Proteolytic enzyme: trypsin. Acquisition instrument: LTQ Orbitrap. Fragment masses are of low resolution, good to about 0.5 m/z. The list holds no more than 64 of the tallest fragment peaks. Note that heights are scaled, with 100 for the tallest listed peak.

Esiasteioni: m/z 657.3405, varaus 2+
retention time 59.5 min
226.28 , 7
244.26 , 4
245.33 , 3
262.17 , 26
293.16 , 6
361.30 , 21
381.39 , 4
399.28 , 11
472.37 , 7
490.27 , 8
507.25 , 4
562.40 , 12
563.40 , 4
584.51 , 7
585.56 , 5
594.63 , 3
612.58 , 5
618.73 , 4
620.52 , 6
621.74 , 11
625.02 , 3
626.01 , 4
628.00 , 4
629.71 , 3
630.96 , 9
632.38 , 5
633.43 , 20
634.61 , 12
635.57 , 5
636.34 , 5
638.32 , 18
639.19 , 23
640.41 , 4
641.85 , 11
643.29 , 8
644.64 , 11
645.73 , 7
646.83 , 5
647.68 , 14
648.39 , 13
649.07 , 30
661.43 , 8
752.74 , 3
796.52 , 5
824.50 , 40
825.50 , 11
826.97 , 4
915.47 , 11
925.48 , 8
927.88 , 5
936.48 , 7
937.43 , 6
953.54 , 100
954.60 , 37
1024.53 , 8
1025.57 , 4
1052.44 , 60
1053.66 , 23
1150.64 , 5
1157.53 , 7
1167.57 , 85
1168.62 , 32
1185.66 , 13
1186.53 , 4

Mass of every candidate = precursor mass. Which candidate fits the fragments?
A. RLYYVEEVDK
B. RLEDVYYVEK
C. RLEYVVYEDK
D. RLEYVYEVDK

Select D (RLEYVYEVDK). Matched b and y fragment ions: 9 for A, 5 for B, 10 for C and 14 for D.

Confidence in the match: almost certain, 99%
Ions assigned: 244.26 [y(2)-18] | 262.17 [y(2)] | 361.30 [y(3)] | 381.39 [b(3)-18] | 399.28 [b(3)] | 472.37 [y(4)-18] | 490.27 [y(4)] | 562.40 [b(4)] | 563.40 [b(4) M+1] | 633.43 [a(5)] | 636.34 [y(5)-17] | 648.39 [prec-18(2+)] | 661.43 [b(5)] | 796.52 [a(6)] | 824.50 [b(6)] | 825.50 [b(6) M+1] | 915.47 [y(7)] | 925.48 [a(7)] | 936.48 [b(7)-17] | 953.54 [b(7)] | 954.60 [b(7) M+1] | 1052.44 [b(8)] | 1150.64 [b(9)-17] | 1157.53 [y(9)] | 1167.57 [b(9)] | 1168.62 [b(9) M+1]